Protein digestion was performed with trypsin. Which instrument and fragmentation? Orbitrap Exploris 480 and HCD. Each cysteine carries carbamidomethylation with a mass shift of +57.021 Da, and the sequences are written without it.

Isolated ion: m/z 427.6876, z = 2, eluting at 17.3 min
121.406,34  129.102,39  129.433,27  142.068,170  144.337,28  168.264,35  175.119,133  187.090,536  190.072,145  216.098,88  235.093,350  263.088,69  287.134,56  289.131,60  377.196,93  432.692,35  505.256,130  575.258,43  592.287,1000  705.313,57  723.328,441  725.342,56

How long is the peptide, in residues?
Number of residues: 7.

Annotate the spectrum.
[(592.287, "y5"), (723.328, "y6"), (235.093, "a2"), (175.119, "y1"), (505.256, "y4"), (377.196, "y3"), (216.098, "internal SQ"), (263.088, "b2"), (289.131, "y2-NH3"), (705.313, "y6-H2O"), (287.134, "internal SQA"), (575.258, "y5-NH3")]

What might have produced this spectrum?
MMSQAMR (secure, 99%)

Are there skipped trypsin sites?
The peptide contains none.

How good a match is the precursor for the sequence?
The calculated value is m/z 427.6877, and the resulting error is -0.2 ppm.

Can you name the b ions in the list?
b2.